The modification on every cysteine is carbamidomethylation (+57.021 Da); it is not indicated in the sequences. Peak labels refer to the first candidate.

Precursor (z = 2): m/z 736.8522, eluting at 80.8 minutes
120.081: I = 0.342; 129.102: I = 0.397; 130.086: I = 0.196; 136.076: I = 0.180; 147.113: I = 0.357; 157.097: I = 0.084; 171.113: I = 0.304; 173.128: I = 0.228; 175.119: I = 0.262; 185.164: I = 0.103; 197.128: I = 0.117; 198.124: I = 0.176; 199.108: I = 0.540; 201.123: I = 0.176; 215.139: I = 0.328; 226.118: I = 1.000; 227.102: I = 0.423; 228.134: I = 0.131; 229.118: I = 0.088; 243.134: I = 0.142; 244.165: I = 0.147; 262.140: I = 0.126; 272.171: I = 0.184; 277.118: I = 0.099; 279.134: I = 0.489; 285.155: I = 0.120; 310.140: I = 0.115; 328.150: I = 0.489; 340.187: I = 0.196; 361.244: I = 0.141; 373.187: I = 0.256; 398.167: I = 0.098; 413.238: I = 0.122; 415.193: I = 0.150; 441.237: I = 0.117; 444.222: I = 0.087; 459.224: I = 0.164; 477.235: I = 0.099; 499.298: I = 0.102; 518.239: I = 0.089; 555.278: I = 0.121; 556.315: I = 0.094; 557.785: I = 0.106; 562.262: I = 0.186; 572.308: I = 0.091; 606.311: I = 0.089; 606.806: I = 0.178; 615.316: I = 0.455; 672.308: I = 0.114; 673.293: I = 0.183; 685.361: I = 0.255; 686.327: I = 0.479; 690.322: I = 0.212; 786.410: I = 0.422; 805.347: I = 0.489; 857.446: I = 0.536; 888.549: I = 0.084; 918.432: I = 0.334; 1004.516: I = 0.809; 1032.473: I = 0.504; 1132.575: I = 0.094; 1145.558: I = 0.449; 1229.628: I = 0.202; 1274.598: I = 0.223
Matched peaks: y1 147.113; y2 262.140; y3 415.193; y4 562.262; y5 690.322; y6 805.347; y7 918.432; y8 1032.473; y9 1145.558; y10 1274.598; y11²⁺ 686.327; b2 199.108; b3 328.150; b4 441.237; b5 555.278; y1-H2O 129.102; y1-NH3 130.086; y3-NH3 398.167; y5-H2O 672.308; y5-NH3 673.293; b3-H2O 310.140; a2 171.113; a4 413.238; int(PEL) 340.187; imm. F 120.081
Putative peptide: TPELNLDQFH(ox)DK
Estimated probability: 0.90
Modifications: oxidation on H10
Molecular formula: C64H97N17O23
Precursor error: -3.0 ppm
Share of listed intensity explained: 44%
Taxon: Homo sapiens

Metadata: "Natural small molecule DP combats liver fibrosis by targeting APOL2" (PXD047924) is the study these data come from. Organism of origin: Homo sapiens. Conditions of this sample: strain: LX-2; material: hepatic stellate cells (live-cell labeling); comparison: 20 µM DP-PT probe versus 20 µM DP-PT probe plus 100 µM DP. Enzyme used for proteolysis: trypsin. Precursors were fragmented using HCD; instrument: Q Exactive.